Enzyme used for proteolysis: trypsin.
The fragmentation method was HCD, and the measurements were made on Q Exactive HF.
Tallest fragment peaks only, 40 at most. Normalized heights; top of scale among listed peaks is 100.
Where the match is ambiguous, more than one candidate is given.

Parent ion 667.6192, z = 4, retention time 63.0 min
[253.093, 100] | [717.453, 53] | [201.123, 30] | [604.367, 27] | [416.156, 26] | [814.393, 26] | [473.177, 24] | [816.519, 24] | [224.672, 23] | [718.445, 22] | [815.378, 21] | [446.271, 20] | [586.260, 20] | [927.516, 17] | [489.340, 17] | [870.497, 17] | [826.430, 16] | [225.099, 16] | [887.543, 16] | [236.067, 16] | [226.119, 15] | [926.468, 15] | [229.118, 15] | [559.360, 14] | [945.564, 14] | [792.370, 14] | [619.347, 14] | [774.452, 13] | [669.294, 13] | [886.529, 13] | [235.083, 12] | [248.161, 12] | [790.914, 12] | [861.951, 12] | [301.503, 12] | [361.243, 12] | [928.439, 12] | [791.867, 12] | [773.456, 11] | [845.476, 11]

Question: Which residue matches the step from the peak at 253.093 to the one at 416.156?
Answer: They sit 163.063 apart, and that matches tyrosine (Y) (residue mass 163.063).

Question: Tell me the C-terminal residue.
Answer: Lysine, i.e. K.

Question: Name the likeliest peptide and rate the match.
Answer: DHYGITQLVARPGTAAAEVLDKLTK [almost certain, 99%]

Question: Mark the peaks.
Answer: 253.093 is b2, 717.453 is y6, 201.123 is internal-EV-CO, 604.367 is y5, 416.156 is b3, 473.177 is b4, 816.519 is y7, 815.378 is b7, 586.260 is b5, 489.340 is y4, 870.497 is y17²⁺, 826.430 is b16²⁺, 225.099 is a2, 926.468 is b18²⁺, 229.118 is internal-EV, 945.564 is y8, 669.294 is b6-H2O, 235.083 is b2-H2O, 248.161 is y2, 790.914 is b15²⁺, 861.951 is b17²⁺, 361.243 is y3

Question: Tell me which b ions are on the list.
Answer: b2, b3, b4, b5, b7, b15, b16, b17 and b18.